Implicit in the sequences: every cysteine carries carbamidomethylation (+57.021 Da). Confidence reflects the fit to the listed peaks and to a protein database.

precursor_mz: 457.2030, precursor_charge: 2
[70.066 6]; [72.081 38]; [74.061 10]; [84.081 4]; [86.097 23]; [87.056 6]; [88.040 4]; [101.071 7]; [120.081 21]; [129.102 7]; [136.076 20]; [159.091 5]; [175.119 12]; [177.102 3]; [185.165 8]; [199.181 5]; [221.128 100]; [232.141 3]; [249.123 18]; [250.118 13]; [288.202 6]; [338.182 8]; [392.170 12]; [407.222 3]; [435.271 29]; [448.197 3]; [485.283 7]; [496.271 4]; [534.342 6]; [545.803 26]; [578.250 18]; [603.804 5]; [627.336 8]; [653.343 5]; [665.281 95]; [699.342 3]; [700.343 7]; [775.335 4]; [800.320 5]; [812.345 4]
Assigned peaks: 175.119 is y1+; 232.141 is y2+; 392.170 is y3+; 578.250 is y4+; 665.281 is y5+; 812.345 is y6+; 249.123 is b2+; 74.061 is a1+; 221.128 is a2+; 448.197 is p-H2O++; 120.081 is F immonium; 159.091 is W immonium
Call: TFSWCGR
Estimated probability: 99%
Competing matches: none
Modifications: only the fixed ones
Formula: C40H56N12O11S
Monoisotopic mass: 912.3912 Da
Explained intensity: 52%
Bonds covered: 6 of 6
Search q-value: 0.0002
Protein match: Zinc finger protein 620 (ZNF620, Q6ZNG0)
Species: Homo sapiens
Neutral mass: 912.391 Da
Residues the ladder does not order: none

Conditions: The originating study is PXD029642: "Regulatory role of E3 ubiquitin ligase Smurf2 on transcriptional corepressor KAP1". Organism of origin: Homo sapiens. The sample: strain: HEK293T; material: cells; genotype: FLAG-KAP1 overexpression. enzyme=trypsin. Fragmentation by HCD; spectra measured on Q Exactive.